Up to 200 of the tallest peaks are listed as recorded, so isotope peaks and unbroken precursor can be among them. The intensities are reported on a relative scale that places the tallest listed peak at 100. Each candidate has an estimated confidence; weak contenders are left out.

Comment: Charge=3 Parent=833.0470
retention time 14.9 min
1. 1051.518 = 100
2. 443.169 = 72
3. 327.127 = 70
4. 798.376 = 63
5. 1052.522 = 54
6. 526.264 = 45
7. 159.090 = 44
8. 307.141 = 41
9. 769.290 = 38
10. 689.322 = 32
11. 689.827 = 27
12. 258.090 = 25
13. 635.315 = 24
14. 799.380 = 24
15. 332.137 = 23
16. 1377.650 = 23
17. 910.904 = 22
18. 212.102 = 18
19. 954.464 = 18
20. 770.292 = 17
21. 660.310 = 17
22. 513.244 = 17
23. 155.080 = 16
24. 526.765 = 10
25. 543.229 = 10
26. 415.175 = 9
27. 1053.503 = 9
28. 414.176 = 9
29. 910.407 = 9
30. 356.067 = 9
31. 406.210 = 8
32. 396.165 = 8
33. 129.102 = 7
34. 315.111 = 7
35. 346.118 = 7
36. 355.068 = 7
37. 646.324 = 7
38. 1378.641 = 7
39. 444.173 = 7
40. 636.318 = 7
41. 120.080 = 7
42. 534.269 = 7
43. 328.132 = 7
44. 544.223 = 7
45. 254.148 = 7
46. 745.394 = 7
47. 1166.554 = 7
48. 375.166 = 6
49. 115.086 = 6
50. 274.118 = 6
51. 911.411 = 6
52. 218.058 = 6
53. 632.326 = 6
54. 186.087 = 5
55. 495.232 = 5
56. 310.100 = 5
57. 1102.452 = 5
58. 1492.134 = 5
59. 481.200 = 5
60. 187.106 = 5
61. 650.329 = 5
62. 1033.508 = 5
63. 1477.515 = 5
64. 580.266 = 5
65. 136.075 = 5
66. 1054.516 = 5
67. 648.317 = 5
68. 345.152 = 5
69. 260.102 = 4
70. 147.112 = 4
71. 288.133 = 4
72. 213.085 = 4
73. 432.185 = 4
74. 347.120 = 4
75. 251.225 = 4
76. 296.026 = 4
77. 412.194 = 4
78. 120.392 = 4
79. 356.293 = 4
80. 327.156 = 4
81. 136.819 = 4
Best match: VSWGTFPC[+57.0215]GQPNDPGVYTQVC[+57.0215]K (confident)
Mods: carbamidomethylation on C8 and carbamidomethylation on C21
Elemental formula: C110H161N29O34S2
Precursor error: -0.4 ppm
Bond coverage: 12 of 21
Protein match: Kallikrein-7 (KLK7, P49862)
Location: 219-240
Protein's organism: Homo sapiens
Peak assignments:
  120.080 immonium F
  129.102 y1-H2O
  136.075 immonium Y
  147.112 y1
  155.080 int. PG
  159.090 immonium W
  186.087 int. GQ
  187.106 b2
  212.102 int. PN
  213.085 int. DP
  218.058 int. C[+57.0215]G
  254.148 int. PGV
  258.090 int. PC[+57.0215]
  274.118 int. SW
  307.141 y2
  315.111 int. PC[+57.0215]G
  327.127 int. PND
  328.132 int. PND isotope
  345.152 int. WGT
  346.118 int. C[+57.0215]GQ
  406.210 y3
  412.194 b4-H2O
  432.185 int. SWGT
  443.169 int. PC[+57.0215]GQ
  444.173 int. PC[+57.0215]GQ isotope
  481.200 int. PNDPG
  513.244 b5-H2O
  526.264 y9++
  526.765 y9++ isotope
  534.269 y4
  580.266 int. PNDPGV
  635.315 y5
  636.318 y5 isotope
  660.310 b6-H2O
  689.322 y12++
  689.827 y12++ isotope
  798.376 y6
  799.380 y6 isotope
  910.407 y16++
  954.464 y8
  1033.508 y9-H2O
  1051.518 y9
  1052.522 y9 isotope
  1166.554 y10
  1377.650 y12
  1378.641 y12 isotope

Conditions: Sample organism: Homo sapiens. Synthetic kallikrein peptides and digested biological samples (seminal plasma, sweat) analysed on Q Exactive Plus; KLK4 immunoenrichment of seminal plasma. Tandem mass spectra were obtained by HCD.